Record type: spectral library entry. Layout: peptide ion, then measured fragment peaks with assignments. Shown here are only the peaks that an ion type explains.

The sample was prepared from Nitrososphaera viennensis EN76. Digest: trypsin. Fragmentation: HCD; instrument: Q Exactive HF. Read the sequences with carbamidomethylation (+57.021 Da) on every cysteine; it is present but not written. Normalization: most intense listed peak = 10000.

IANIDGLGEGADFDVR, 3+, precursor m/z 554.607
120.0803 ... 2527 (F immonium)
129.0653 ... 904 (int. GA)
157.1329 ... 1543 (a2)
158.0920 ... 764 (y1-NH3)
159.0759 ... 1232 (int. GE-CO)
175.1183 ... 2019 (y1)
185.1278 ... 1628 (b2)
186.0867 ... 1240 (int. AN)
187.0707 ... 4075 (int. GE)
200.1386 ... 1389 (int. NI-CO)
228.1339 ... 708 (int. NI)
244.0919 ... 1829 (int. GEG)
274.1864 ... 10000 (y2)
286.1389 ... 970 (int. IDG)
299.1703 ... 1823 (b3)
343.1604 ... 715 (int. NID)
389.2125 ... 2383 (y3)
536.2806 ... 4563 (y4)
567.2759 ... 1937 (b6-NH3)
584.3027 ... 2086 (b6)
651.3072 ... 7085 (y5)
680.3592 ... 861 (b7-NH3)
697.3881 ... 660 (b7)
722.3452 ... 1848 (y6)
754.4068 ... 1105 (b8)
779.3654 ... 8340 (y7)
908.4063 ... 1113 (y8)
947.4186 ... 600 (y9-H2O)
965.4290 ... 3364 (y9)
Confidence: 99%

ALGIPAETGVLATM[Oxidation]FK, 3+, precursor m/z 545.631
129.1018 ... 1338 (y1-H2O)
141.1018 ... 3110 (int. PA-CO)
147.1123 ... 917 (y1)
157.1330 ... 10000 (a2)
169.0966 ... 4260 (int. PA)
185.1278 ... 5469 (b2)
242.1491 ... 6987 (b3)
294.1803 ... 1760 (y2)
298.1386 ... 4111 (int. PAE)
327.2380 ... 3677 (a4)
355.2330 ... 1432 (b4)
377.2168 ... 680 (y3-CH4SO)
399.1859 ... 1302 (int. PAET)
441.2148 ... 1334 (y3)
456.2071 ... 1461 (int. PAETG)
478.2640 ... 1301 (y4-CH4SO)
542.2625 ... 4539 (y4)
549.3011 ... 2683 (y5-CH4SO)
555.2756 ... 1549 (int. PAETGV)
595.2894 ... 945 (y5-H2O)
613.2993 ... 6929 (y5)
631.8240 ... 1459 (y12-H2O²⁺)
640.8291 ... 2908 (y12²⁺)
662.3851 ... 2759 (y6-CH4SO)
726.3830 ... 6533 (y6)
810.4333 ... 1392 (b9)
818.4730 ... 1034 (y8-CH4SO)
825.4518 ... 789 (y7)
882.4725 ... 1934 (y8)
909.5021 ... 1123 (b10)
919.5235 ... 865 (y9-CH4SO)
983.5211 ... 1414 (y9)
1048.5667 ... 784 (y10-CH4SO)
1112.5627 ... 1102 (y10)
1183.5990 ... 876 (y11)
Confidence: 99%

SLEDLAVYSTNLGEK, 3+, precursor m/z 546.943
129.1019 ... 626 (y1-H2O)
136.0752 ... 10000 (Y immonium)
147.1121 ... 494 (y1)
173.1278 ... 6172 (a2)
201.1227 ... 2107 (b2)
223.1069 ... 530 (int. YS-CO)
229.1172 ... 574 (int. DL)
245.0758 ... 1108 (int. ED)
251.1018 ... 430 (int. YS)
300.1544 ... 690 (int. DLA)
330.1642 ... 410 (b3)
333.1756 ... 1388 (y3)
340.1489 ... 677 (int. LED-H2O)
358.1593 ... 1315 (int. LED)
427.1812 ... 818 (b4-H2O)
429.1955 ... 674 (int. EDLA)
445.1916 ... 1102 (b4)
446.2591 ... 816 (y4)
530.2811 ... 399 (a5)
540.2652 ... 668 (b5-H2O)
558.2750 ... 662 (b5)
560.3018 ... 996 (y5)
601.3193 ... 431 (a6)
611.3007 ... 1046 (b6-H2O)
629.3113 ... 1663 (b6)
661.3500 ... 2035 (y6)
728.3784 ... 612 (b7)
748.3810 ... 5400 (y7)
893.4342 ... 638 (y8-H2O)
911.4437 ... 4380 (y8)
1010.5107 ... 828 (y9)
Confidence: 99%

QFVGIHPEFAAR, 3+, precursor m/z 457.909
120.0802 ... 1881 (F immonium)
129.1021 ... 417 (int. VG-CO)
157.0959 ... 320 (int. VG)
158.0925 ... 359 (y1-NH3)
175.1182 ... 1381 (y1)
199.1078 ... 441 (int. PE-CO)
227.1019 ... 529 (int. PE)
235.1184 ... 491 (int. HP)
248.1385 ... 926 (a2)
258.1230 ... 814 (b2-H2O)
308.1709 ... 1292 (int. GIH)
317.1927 ... 507 (y3)
332.6826 ... 352 (b6-H2O²⁺)
345.6799 ... 2029 (y6²⁺)
405.2047 ... 945 (y7-H2O²⁺)
407.2382 ... 357 (int. VGIH)
414.2105 ... 2983 (y7²⁺)
451.9044 ... 2646 (prec-H2O³⁺)
464.2604 ... 1675 (y4)
470.7535 ... 413 (y8²⁺)
499.2619 ... 4146 (y9²⁺)
527.2952 ... 1028 (b5-H2O)
548.7972 ... 2489 (y10²⁺)
593.3016 ... 1400 (y5)
664.3530 ... 415 (b6-H2O)
690.3541 ... 10000 (y6)
827.4109 ... 844 (y7)
Confidence: 99%